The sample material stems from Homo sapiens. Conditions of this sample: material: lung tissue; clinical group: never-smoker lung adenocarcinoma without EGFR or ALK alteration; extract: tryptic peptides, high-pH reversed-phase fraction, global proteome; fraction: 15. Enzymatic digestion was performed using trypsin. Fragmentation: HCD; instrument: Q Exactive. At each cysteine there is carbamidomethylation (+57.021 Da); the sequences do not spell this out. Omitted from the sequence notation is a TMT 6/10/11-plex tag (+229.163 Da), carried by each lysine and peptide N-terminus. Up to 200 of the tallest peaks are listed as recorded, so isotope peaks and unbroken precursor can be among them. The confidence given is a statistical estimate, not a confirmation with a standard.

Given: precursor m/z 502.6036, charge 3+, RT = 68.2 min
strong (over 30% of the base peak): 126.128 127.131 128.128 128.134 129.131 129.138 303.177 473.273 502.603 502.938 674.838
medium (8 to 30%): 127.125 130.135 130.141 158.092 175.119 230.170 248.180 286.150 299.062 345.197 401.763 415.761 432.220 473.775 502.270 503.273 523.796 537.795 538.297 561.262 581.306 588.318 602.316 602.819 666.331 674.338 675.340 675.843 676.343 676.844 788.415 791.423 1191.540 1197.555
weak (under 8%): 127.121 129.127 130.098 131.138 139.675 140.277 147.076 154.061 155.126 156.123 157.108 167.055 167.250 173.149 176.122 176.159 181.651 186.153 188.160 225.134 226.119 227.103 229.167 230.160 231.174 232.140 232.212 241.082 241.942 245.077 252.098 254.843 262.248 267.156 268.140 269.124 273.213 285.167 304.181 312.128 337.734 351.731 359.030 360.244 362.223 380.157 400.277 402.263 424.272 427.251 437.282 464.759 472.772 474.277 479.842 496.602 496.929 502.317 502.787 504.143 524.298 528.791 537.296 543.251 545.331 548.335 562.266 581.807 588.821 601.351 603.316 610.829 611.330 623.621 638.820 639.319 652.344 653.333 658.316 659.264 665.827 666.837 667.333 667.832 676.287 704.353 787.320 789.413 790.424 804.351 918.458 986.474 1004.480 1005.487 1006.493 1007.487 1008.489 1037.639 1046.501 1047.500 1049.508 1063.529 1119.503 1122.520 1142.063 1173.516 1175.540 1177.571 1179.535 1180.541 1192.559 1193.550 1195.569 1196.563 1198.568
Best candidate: DKQDEEQR - 99%
Calculated mass: 1504.7887 Da; Precursor mass error: +0.2 ppm; Bonds covered: 7 of 7; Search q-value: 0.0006; Protein match: Calreticulin (CALR, P27797); Order taken from the database: none
Assigned peaks: 126.13 tag reporter, 127.12 tag reporter, 127.13 tag reporter, 127.13 tag reporter, 128.13 tag reporter, 128.13 tag reporter, 129.13 tag reporter, 129.13 tag reporter, 129.14 tag reporter, 130.14 tag reporter, 130.14 tag reporter, 131.14 tag reporter, 157.11 y1-H2O, 158.09 y1-NH3, 175.12 y1, 176.12 y1 13C, 230.17 whole tag, 231.17 whole tag 13C, 245.08 internal DE, 285.17 y2-H2O, 286.15 y2-NH3, 303.18 y2, 304.18 y2 13C, 345.20 b1, 351.73 b2++, 415.76 b3++, 432.22 y3, 464.76 b4-NH3++, 473.27 b4++, 473.78 b4++ 13C, 474.28 b4++ 13C2, 496.60 prec-H2O+++, 496.93 prec-NH3+++, 502.60 prec+++, 502.94 prec+++ 13C, 503.27 prec+++ 13C2, 528.79 b5-H2O++, 537.80 b5++, 538.30 b5++ 13C, 543.25 y4-H2O, 561.26 y4, 562.27 y4 13C, 581.31 y7++, 581.81 y7++ 13C, 601.35 internal KQD, 602.32 b6++, 602.82 b6++ 13C, 603.32 b6++ 13C2, 659.26 y5-NH3, 676.29 y5, 787.32 y6-NH3, 804.35 y6